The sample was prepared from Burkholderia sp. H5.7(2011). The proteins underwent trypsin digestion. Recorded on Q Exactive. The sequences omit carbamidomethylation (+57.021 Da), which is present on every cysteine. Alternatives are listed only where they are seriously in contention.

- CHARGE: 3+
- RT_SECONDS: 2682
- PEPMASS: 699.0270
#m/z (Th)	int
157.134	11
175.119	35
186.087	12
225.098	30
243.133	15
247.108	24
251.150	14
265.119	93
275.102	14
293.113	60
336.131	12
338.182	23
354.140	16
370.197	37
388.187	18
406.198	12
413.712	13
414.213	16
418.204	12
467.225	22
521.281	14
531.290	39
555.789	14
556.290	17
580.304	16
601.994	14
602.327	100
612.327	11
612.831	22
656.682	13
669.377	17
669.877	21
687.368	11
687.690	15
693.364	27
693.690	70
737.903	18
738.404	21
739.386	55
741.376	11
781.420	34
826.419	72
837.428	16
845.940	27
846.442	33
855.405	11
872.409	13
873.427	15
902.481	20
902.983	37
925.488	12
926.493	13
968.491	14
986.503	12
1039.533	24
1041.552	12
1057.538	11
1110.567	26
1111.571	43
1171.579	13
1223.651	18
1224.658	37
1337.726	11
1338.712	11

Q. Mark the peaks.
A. 175.119 [y1 +R] | 418.204 [y3 +NE] | 531.290 [y4 +L] | 602.327 [y5 +A] | 739.386 [y6 +H] | 370.197 [y6^2+] | 826.419 [y7 +S] | 413.712 [y7^2+] | 925.488 [y8 +V] | 1039.533 [y9 +N] | 1110.567 [y10 +A] | 555.789 [y10^2+] | 1223.651 [y11 +I] | 612.327 [y11^2+] | 293.113 [b2 +EY] | 406.198 [b3 +L] | 872.409 [b7] | 275.102 [b2-H2O] | 388.187 [b3-H2O] | 265.119 [a2] | 186.087 [internal AN] | 225.098 [internal SH] | 243.133 [internal LE] | 251.150 [internal HL] | 336.131 [internal ESH-H2O] | 338.182 [internal SHL] | 354.140 [internal ESH] | 467.225 [internal LESH] | 556.290 [y10^2+ isotope] | 926.493 [y8 isotope]

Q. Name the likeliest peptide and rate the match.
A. EYLESHLIANVSHALNER [very strong]